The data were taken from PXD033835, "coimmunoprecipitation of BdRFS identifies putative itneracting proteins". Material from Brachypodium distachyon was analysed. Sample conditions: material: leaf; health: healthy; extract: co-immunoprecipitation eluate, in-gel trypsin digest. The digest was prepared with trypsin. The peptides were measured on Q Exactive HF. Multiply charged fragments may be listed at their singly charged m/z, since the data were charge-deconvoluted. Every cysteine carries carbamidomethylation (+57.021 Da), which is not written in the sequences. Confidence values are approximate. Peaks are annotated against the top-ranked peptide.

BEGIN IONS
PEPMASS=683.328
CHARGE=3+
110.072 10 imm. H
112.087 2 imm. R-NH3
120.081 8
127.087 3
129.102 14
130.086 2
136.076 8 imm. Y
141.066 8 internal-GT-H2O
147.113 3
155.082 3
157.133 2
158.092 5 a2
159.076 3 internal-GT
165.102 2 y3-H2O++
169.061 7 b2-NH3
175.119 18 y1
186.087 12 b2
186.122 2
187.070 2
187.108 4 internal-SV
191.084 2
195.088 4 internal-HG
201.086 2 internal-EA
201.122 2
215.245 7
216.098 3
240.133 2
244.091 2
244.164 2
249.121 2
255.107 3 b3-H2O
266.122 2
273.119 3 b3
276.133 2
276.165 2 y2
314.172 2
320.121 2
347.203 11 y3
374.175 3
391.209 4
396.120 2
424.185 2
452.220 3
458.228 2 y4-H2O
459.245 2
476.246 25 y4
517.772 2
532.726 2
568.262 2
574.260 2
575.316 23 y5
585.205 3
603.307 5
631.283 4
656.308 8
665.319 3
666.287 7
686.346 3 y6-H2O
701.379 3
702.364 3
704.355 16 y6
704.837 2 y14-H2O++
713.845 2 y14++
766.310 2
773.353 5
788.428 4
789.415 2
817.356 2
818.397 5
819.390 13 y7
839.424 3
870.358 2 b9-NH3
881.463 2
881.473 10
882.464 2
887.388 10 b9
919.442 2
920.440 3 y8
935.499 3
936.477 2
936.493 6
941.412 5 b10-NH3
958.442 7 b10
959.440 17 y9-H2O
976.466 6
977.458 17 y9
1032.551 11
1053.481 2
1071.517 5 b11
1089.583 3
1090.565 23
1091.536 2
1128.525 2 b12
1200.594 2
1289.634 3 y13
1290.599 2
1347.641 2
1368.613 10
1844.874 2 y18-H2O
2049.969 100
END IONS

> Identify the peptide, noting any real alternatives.
ANSYSVHGAALGTN(+0.98)EVEATR
Estimated confidence: 0.98